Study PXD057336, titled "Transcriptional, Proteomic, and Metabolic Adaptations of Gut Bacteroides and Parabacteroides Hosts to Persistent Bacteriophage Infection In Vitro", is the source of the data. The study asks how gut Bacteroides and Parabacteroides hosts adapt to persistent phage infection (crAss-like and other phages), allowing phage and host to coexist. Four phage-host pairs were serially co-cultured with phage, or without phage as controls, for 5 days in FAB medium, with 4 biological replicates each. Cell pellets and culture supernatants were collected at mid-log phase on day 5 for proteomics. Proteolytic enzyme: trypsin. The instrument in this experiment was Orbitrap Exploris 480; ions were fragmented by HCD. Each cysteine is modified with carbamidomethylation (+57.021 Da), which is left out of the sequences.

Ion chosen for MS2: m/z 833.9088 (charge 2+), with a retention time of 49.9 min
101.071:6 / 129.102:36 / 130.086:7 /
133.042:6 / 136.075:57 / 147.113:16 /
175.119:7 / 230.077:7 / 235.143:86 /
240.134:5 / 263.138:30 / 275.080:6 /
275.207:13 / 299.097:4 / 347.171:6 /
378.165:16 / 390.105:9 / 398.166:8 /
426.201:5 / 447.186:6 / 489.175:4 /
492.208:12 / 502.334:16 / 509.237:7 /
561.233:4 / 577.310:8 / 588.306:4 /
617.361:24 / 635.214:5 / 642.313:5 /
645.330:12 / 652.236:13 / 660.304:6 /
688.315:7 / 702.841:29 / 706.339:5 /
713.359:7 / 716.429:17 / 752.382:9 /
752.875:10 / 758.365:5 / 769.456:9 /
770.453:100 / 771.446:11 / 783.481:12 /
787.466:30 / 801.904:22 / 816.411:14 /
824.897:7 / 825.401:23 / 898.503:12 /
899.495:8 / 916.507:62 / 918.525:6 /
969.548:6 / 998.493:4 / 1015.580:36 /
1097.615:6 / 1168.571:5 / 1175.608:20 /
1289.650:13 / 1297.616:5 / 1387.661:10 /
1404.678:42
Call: YVDNCVEAVDNLKK
Estimated confidence: 99%
Elemental formula: C71H115N19O25S; Intensity explained: 69%; Bond coverage: 12 of 13; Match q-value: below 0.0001; Measured neutral mass: 1665.803 Da
Marked peaks:
y_1-H2O 129.102
y_1-NH3 130.086
imm. C(cam) 133.042
imm. Y 136.075
y_1 147.113
int(DN) 230.077
a_2 235.143
b_2 263.138
int(NC) 275.080
y_2 275.207
b_3 378.165
int(DNC) 390.105
int(VDNC) 489.175
b_4 492.208
y_4 502.334
y_10++ 588.306
y_5 617.361
b_5-NH3 635.214
y_11++ 645.330
b_5 652.236
y_12++ 702.841
y_6 716.429
y_13++ 752.382
y_7-H2O 769.456
y_7 787.466
p-H2O++ 824.897
p-NH3++ 825.401
y_8-H2O 898.503
y_8 916.507
y_9 1015.580
y_10 1175.608
y_11 1289.650
y_12-NH3 1387.661
y_12 1404.678